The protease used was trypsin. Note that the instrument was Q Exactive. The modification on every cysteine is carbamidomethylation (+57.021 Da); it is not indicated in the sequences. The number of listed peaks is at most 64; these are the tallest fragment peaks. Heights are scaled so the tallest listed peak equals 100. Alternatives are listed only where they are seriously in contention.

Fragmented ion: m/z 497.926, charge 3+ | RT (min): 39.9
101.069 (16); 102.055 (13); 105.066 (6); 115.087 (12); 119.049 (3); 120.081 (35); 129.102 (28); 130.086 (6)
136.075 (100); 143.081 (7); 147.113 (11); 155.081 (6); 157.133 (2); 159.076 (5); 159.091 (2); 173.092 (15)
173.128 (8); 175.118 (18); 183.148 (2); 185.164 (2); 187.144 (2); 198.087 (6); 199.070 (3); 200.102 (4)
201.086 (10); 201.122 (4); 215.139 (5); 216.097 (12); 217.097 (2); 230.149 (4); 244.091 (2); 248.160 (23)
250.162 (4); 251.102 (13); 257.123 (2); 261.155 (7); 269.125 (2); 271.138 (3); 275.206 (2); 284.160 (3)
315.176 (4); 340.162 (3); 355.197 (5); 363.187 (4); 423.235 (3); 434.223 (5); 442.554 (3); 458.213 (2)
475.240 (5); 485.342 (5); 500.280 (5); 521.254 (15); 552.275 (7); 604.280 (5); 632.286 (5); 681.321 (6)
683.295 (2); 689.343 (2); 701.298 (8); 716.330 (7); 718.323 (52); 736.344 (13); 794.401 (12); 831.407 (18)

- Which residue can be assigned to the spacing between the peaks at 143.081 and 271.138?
  Subtraction gives 128.057, which matches the residue mass of glutamine (Q) (128.059).

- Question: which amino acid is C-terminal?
  Residue: lysine (K).

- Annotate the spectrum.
  115.087 → a2
129.102 → y1-H2O
130.086 → y1-NH3
143.081 → b2
147.113 → y1
173.092 → y3-H2O++
230.149 → y2-H2O
248.160 → y2
271.138 → b3
340.162 → b4-H2O
363.187 → y3
434.223 → y4
521.254 → y5
632.286 → y6-NH3
736.344 → y7

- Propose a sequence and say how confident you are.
  AAQSLTALSQSADTK (0.99)

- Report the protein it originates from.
  Uncharacterized protein (HMPREF9195_00429, A0AA87NTM1, Treponema medium), residues 352 to 366.

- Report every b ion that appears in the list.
  b2 and b3.

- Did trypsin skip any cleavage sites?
  Missed sites: 0.

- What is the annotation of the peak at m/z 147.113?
  Assignment for m/z 147.113: y1, i.e. the last residue (K), charge 1+.